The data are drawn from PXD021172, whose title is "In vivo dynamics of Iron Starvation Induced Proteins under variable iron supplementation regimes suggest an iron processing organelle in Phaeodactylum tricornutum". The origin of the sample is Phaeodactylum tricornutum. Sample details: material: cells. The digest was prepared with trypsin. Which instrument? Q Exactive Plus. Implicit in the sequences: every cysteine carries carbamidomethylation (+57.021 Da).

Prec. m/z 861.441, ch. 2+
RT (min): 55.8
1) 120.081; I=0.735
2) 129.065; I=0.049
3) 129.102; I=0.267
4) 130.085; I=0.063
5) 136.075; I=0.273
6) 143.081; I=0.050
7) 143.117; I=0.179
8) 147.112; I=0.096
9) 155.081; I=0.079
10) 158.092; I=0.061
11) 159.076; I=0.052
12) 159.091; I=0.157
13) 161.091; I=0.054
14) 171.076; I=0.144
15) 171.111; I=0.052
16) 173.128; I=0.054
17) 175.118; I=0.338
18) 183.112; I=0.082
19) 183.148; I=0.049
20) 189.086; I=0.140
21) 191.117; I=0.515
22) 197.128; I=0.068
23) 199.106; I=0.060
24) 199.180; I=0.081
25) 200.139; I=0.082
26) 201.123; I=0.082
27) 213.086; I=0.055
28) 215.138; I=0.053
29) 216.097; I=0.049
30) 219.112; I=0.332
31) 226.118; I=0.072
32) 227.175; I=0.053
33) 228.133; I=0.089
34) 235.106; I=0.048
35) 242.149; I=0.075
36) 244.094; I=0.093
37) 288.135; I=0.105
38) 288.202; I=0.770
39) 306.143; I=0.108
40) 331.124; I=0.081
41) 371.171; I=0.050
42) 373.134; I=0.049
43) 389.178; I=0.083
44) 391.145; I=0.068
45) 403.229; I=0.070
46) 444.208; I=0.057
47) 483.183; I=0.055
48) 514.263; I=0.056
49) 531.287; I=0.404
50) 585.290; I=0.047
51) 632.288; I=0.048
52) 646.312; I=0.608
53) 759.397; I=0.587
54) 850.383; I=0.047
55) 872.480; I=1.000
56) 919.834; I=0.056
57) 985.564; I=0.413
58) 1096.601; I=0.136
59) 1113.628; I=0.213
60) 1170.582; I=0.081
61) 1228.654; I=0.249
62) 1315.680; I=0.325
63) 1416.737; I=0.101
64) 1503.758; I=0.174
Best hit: AFSTSDQILIDQDLR
Confidence: very strong, 99%
Molecular formula: C74H120N20O27
Theoretical neutral mass: 1720.8632 Da
Intensity explained: 77%
Backbone bonds with an ion: 13 of 14
Protein match: Carbamoyl-phosphate synthase (glutamine-hydrolyzing) (PTTT1_LOCUS19455, A0A8J9TBH4)
Location: 441-455
Precursor neutral mass: 1720.867 Da
Peak annotations: y(1)+ = 175.118, y(2)+ = 288.202, y(3)+ = 403.229, y(4)+ = 531.287, y(5)+ = 646.312, y(6)+ = 759.397, y(7)+ = 872.480, y(8)+ = 985.564, y(9)+ = 1113.628, y(10)+ = 1228.654, y(11)+ = 1315.680, y(12)+ = 1416.737, y(13)+ = 1503.758, b(2)+ = 219.112, b(3)+ = 306.143, b(8)+ = 850.383, y(1)-NH3+ = 158.092, y(4)-NH3+ = 514.263, y(9)-NH3+ = 1096.601, b(3)-H2O+ = 288.135, b(4)-H2O+ = 389.178, a(2)+ = 191.117, ST-CO internal = 161.091, ST-H2O internal = 171.076, ST internal = 189.086, IL-CO internal = 199.180, DQ-CO internal = 216.097, IL internal = 227.175, FS internal = 235.106, QI internal = 242.149, DQ internal = 244.094, SDQ internal = 331.124, STSD internal = 391.145, SDQI internal = 444.208, immonium F = 120.081